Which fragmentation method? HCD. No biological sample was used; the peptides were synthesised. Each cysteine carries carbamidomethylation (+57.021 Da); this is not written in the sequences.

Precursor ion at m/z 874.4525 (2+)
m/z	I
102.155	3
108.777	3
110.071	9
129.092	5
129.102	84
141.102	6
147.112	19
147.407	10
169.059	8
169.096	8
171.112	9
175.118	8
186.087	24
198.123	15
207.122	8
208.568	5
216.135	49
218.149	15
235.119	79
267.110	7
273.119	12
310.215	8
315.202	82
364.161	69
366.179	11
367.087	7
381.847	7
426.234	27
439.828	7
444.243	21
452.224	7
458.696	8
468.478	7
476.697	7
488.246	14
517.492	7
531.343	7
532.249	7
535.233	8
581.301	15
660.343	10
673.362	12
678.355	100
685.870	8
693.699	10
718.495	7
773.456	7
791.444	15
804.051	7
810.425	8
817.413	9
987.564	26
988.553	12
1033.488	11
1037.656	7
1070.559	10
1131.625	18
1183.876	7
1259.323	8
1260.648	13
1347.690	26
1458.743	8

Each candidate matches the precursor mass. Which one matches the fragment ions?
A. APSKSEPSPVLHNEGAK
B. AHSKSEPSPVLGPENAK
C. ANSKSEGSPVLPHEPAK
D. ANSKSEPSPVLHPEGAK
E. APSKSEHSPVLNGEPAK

The peptide is ANSKSEGSPVLPHEPAK (C).

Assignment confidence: confident, 99%
Peaks accounted for: 110.071 (imm(H)), 129.102 (y1-H2O), 141.102 (internal PA-CO), 147.112 (y1), 169.059 (b2-NH3), 169.096 (internal PA), 186.087 (b2), 198.123 (internal SK-H2O), 207.122 (internal PH-CO), 216.135 (internal SK), 218.149 (y2), 235.119 (internal PH), 267.110 (internal HE), 273.119 (b3), 310.215 (internal PVL), 315.202 (y3), 364.161 (internal PHE), 426.234 (y4-H2O), 444.243 (y4), 488.246 (b5), 532.249 (internal PHEPA), 581.301 (y5), 660.343 (y6-H2O), 673.362 (internal PVLPHE), 678.355 (y6), 791.444 (y7), 987.564 (y9), 1070.559 (b11), 1131.625 (y11), 1260.648 (y12), 1347.690 (y13), 1458.743 (y14-NH3)